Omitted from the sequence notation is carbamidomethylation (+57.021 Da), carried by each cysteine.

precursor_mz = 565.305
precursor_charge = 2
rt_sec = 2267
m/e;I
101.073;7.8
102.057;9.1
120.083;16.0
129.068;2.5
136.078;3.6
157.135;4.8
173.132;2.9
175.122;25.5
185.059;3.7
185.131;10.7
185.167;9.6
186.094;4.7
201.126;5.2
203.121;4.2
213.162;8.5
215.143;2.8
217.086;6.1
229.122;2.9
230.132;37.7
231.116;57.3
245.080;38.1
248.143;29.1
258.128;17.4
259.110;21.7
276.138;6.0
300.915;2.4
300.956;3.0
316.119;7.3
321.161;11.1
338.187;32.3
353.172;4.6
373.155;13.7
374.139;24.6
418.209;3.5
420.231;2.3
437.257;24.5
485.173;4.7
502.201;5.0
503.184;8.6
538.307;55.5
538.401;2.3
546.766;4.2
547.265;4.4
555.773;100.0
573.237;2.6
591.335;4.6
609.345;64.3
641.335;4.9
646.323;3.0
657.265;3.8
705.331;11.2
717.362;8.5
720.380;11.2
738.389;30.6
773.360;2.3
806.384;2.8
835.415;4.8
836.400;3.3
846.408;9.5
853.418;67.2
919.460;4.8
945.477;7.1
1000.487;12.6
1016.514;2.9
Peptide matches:
1. IAVEADDLQR	highly likely, 85%
2. none of these	less likely, 15%
PTMs: none; Elemental formula: C47H80N14O18; Theoretical neutral mass: 1128.5775 Da; Intensity explained: 10%; Cleavages seen: 6 of 9; Peptide ends: one end was not made by the enzyme; Order not fixed by the main ion series: D6-Q9
Fragment ions:
  175.12 y1
  185.13 b2
  846.41 y7
  102.06 Imm-E
  717.36 y6
  101.07 Imm-Q
  945.48 y8
  157.14 a2
  646.32 y5
  1016.51 y9

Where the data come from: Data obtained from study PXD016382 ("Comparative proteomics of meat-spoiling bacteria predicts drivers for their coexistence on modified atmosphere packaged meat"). Sample conditions: material: bacterial cells; medium: meat simulation medium; time: exponential growth phase. The protease here was trypsin. Acquisition: HCD on Q Exactive HF-X.